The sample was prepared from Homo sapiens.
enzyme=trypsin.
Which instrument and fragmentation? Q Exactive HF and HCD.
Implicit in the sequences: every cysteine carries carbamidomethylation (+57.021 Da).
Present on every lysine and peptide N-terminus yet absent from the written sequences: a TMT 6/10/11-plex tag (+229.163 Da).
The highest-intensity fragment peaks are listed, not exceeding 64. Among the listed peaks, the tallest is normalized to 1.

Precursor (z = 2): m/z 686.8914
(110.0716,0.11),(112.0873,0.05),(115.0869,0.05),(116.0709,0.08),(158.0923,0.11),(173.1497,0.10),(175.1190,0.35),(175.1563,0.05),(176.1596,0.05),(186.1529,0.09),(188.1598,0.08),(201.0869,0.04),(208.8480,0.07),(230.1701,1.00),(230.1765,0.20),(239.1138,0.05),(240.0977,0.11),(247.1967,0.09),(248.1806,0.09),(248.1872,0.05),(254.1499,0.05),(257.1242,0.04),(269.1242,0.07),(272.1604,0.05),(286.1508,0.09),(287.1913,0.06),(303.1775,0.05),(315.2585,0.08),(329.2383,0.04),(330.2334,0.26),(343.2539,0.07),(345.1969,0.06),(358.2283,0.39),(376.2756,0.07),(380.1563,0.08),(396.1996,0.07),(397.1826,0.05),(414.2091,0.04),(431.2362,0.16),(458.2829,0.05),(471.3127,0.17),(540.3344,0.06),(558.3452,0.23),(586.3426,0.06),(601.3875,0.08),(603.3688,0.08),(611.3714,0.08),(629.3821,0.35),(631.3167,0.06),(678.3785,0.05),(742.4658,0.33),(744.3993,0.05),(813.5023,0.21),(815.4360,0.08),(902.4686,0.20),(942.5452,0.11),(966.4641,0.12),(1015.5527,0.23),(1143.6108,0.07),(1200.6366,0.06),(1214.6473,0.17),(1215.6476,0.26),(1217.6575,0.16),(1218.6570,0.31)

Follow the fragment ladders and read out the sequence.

The precursor is at m/z 686.8914, its charge is 2+, and its neutral mass is 1371.768 Da.

The y series is read from the C-terminus and starts from water plus a proton (19.018):
y1 175.1190: +156.1012 = R
y2 303.1775: +128.0585 = Q
y3 431.2362: +128.0587 = Q
y5 631.3167: +200.0805 = a gap that could be A + E
y6 744.3993: +113.0826 = L/I
y7 815.4360: +71.0367 = A
y8 902.4686: +87.0326 = S
y9 1015.5527: +113.0841 = L/I
Spacing between the final y ion and MH+: 357.22 = Q with the terminal +229.16

b series (read from the N-terminus; start 1.007, a proton):
b1 358.2283: +357.2210 = Q with the terminal +229.16
b2 471.3127: +113.0844 = L/I
b3 558.3452: +87.0325 = S
b4 629.3821: +71.0369 = A
b5 742.4658: +113.0837 = L/I
b6 813.5023: +71.0365 = A
b7 942.5452: +129.0429 = E
From the last b ion to the whole peptide (MH+ - H2O): 412.22 = a stretch of undetermined residues

Matched peptide: QLSALAEQQR. Calculated mass: 1371.767 Da. Note that the steps do not separate L from I.

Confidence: 99%
Annotation:
mz,ion
112.0873,immonium R-NH3
158.0923,y1-NH3
175.1190,y1
201.0869,internal-AE
230.1701,whole tag
254.1499,internal-LSA-H2O
257.1242,internal-QQ
272.1604,internal-LSA
286.1508,y2-NH3
303.1775,y2
330.2334,a1
358.2283,b1
414.2091,y3-NH3
431.2362,y3
471.3127,b2
540.3344,b3-H2O
558.3452,b3
601.3875,a4
611.3714,b4-H2O
629.3821,b4
631.3167,y5
678.3785,parent-NH3++
742.4658,b5
744.3993,y6
813.5023,b6
815.4360,y7
902.4686,y8
942.5452,b7
1015.5527,y9